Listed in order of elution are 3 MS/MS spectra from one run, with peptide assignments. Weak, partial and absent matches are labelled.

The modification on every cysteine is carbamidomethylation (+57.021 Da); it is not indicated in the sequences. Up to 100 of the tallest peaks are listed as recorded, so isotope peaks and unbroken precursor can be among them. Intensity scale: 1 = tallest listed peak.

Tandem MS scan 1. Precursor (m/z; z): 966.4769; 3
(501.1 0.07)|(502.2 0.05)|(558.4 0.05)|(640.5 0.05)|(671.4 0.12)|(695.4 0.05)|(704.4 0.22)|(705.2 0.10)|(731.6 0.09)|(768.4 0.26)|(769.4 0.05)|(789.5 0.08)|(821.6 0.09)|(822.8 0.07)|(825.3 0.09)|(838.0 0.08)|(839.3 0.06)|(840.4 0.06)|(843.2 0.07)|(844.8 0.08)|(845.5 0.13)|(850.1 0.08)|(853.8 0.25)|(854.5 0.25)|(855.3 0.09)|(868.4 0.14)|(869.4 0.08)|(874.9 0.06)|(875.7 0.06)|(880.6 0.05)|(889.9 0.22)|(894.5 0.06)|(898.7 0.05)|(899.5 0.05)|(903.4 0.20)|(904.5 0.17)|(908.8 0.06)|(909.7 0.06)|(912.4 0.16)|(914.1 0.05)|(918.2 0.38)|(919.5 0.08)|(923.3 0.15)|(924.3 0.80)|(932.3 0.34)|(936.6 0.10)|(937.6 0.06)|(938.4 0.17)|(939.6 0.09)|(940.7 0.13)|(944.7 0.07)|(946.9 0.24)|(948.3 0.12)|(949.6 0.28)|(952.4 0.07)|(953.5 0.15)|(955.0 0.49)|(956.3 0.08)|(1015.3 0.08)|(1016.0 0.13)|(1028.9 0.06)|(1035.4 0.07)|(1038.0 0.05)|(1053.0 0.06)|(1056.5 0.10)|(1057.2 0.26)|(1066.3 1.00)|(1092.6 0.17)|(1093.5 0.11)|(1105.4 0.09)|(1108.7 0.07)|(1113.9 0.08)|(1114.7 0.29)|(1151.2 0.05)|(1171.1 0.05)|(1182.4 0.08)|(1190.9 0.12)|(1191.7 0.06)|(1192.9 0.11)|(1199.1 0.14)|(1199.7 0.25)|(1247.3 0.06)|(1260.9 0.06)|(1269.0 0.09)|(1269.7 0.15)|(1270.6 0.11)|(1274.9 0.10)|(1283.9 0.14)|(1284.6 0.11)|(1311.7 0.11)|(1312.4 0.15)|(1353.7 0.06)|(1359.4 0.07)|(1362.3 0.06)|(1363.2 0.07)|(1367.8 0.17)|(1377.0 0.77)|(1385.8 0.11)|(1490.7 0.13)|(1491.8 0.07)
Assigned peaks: 501.1: y5+, 558.4: y6+, 671.4: y7+, 768.4: y8+, 825.3: y9+, 938.4: y10+, 1035.4: y11+, 1092.6: y12+, 1490.7: y16+, 936.6: y20++, 1108.7: y24++, 868.4: b9+, 704.4: b15++, 789.5: b17++, 853.8: b18++, 903.4: b19++, 932.3: b20++, 1199.1: b26++, 1311.7: b29++, 918.2: b30+++, 1056.5: b23-H2O++, 769.4: y8+ isotope, 869.4: b9+ isotope, 939.6: y10+ isotope, 1093.5: y12+ isotope, 1491.8: y16+ isotope
Top hit: EGGKGPRGETGPAGRP(ox)GEVGPP(ox)GPP(ox)GPAGEK
Conf.: more likely than not

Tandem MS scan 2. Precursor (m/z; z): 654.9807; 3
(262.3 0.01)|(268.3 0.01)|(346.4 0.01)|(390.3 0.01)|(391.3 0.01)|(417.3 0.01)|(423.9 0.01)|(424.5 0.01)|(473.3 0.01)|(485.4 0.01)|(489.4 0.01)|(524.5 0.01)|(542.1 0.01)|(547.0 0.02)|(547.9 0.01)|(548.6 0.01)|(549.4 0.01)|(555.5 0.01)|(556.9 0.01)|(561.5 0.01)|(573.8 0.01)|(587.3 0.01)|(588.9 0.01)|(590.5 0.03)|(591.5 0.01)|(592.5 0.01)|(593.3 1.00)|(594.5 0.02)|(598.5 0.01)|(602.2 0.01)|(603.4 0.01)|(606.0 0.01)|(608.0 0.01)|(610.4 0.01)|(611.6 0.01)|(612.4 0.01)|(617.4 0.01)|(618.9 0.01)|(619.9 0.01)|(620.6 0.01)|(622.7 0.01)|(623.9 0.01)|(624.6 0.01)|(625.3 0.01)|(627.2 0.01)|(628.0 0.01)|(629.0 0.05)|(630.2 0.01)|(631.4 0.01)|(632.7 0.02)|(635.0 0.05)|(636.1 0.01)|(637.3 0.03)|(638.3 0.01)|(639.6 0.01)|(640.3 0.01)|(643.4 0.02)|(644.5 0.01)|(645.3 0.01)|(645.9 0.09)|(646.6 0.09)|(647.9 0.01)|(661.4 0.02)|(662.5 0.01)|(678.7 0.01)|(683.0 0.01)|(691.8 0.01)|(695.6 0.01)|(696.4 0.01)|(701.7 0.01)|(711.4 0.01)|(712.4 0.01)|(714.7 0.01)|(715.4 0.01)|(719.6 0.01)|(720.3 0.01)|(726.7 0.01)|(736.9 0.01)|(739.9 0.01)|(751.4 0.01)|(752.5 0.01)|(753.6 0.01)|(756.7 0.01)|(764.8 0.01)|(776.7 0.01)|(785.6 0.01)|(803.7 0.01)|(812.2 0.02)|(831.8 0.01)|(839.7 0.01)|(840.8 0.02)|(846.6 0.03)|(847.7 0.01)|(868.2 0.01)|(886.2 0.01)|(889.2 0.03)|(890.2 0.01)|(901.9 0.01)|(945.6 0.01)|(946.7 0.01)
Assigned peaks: no ion series assigned
Top hit: not identified

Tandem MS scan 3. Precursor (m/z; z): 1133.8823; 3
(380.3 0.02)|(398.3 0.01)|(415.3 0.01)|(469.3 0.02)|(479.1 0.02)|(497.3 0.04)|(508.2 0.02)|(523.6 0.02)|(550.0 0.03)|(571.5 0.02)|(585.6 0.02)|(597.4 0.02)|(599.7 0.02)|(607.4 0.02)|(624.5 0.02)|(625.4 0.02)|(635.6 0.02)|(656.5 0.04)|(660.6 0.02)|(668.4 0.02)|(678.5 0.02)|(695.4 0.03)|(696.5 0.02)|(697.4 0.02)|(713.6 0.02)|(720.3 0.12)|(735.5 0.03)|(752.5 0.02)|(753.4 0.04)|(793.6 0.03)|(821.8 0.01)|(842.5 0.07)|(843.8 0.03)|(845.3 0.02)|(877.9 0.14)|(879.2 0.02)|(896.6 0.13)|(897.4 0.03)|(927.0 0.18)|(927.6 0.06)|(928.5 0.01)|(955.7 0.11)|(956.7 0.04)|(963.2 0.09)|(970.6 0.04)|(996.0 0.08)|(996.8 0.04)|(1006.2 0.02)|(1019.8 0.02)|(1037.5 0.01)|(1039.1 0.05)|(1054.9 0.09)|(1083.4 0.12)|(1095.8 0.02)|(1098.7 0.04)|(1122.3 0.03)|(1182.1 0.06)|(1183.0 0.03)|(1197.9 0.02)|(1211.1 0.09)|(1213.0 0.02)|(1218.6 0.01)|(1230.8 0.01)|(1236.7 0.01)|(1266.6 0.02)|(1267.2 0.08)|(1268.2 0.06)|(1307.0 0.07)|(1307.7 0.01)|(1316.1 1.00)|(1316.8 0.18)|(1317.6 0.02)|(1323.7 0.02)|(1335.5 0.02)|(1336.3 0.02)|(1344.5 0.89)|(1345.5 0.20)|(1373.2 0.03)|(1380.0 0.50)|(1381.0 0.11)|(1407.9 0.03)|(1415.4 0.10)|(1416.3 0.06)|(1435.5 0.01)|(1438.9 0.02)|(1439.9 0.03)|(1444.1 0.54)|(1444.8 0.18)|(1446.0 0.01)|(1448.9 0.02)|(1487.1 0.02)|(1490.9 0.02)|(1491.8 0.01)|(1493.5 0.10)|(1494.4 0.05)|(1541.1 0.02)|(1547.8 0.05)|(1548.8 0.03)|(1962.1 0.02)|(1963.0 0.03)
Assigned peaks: 656.5: y7+, 842.5: y9+, 970.6: y10+, 1098.7: y12+, 550.0: y12++, 1438.9: y16+, 720.3: y16++, 793.6: y17++, 927.0: y20++, 955.7: y21++, 1054.9: y23++, 1083.4: y24++, 1182.1: y26++, 1267.2: y28++, 1316.1: y29++, 1344.5: y30++, 896.6: y30+++, 1380.0: y31++, 1415.4: y32++, 1444.1: y33++, 963.2: y33+++, 1493.5: y34++, 996.0: y34+++, 1547.8: b19+, 1962.1: b23+, 497.3: b6-NH3+, 625.4: b8-NH3+, 752.5: b10-H2O+, 753.4: b10-NH3+, 1439.9: y16+ isotope, 1548.8: b19+ isotope, 1963.0: b23+ isotope
Top hit: GNDGAVGAAGPP(ox)GPTGPTGPP(ox)GFP(ox)GAVGAKGEAGPQGAR
Conf.: more likely than not

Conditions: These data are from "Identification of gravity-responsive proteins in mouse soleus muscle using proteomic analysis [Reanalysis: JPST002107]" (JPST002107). Biological source: Mus musculus. Proteolytic enzyme: trypsin. Precursors were fragmented using CID; instrument: LTQ Orbitrap Elite. Fragment tolerance: 0.5 m/z.